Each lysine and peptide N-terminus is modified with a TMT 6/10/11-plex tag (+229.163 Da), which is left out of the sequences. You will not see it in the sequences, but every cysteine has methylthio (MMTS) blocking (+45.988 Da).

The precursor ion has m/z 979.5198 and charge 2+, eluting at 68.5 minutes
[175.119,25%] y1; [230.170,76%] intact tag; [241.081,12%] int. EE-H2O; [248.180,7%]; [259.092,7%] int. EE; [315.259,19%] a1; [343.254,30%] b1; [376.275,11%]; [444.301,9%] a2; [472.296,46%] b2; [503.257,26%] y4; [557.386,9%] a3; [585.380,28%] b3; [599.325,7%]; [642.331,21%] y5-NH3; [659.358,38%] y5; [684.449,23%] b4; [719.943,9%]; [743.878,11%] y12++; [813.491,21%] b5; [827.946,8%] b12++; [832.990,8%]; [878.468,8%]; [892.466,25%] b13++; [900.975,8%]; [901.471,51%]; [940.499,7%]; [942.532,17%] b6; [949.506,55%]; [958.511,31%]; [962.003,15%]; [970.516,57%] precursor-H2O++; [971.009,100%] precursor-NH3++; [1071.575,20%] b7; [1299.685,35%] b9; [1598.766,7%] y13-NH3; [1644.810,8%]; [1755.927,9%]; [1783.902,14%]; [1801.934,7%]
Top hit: IQ(+0.98)LVEEELDRAQER
Reliability: 99%
Formula: C80[13C]4H141N22[15N]O30; Theoretical neutral mass: 1957.0319 Da; Error: -3.5 ppm; Bonds covered: 11 of 13; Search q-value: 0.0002; Stretches of unproven order: L8-D9, A11-Q12

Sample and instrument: The material is from Mus musculus. Recorded for this sample: strain: C57BL/6J; material: quadriceps muscle; extract: TiO2 phosphopeptide enrichment (acetyl-lysine flow-through); sex: female; mixed groups: young, aged, aged + Corylin, pooled reference. Digestion: trypsin. Analysis was carried out on Orbitrap Fusion Lumos.